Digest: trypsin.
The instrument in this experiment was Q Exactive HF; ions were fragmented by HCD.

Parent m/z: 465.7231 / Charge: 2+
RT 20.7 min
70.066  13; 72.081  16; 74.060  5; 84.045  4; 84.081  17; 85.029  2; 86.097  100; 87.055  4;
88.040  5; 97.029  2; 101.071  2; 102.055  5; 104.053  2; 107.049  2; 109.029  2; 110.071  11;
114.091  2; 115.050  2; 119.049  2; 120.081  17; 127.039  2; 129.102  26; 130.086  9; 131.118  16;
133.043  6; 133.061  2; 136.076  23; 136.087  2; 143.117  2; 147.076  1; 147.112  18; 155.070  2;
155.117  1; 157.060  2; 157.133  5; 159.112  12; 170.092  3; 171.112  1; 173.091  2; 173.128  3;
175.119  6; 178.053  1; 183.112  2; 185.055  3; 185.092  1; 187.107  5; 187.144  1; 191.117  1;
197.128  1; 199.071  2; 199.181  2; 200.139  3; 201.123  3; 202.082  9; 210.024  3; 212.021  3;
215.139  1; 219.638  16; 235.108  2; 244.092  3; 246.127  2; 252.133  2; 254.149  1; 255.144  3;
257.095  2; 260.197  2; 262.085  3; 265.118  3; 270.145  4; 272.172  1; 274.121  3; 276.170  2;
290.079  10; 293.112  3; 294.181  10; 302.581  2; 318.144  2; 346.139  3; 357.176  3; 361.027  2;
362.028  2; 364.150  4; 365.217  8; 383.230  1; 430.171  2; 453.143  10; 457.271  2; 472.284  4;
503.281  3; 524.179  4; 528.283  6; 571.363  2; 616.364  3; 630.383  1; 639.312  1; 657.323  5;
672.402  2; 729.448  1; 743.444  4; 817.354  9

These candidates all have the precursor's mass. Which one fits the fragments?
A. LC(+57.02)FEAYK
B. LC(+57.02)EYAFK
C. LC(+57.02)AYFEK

LC(+57.02)EYAFK (B).

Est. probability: 99%
Fragment ions: imm E-H2O at 84.05; imm K-NH3 at 84.08; imm L/I at 86.10; imm E at 102.06; imm F at 120.08; y1-H2O at 129.10; y1-NH3 at 130.09; imm C(cam) at 133.04; imm Y at 136.08; y1 at 147.11; a2 at 246.13; b2 at 274.12; y2-H2O at 276.17; y2 at 294.18; internal EYA-H2O at 346.14; internal EYA at 364.15; y3 at 365.22; internal C(+57.02)EY at 453.14; internal C(+57.02)EYA at 524.18; y4 at 528.28; y5-H2O at 639.31; y5 at 657.32; y6 at 817.35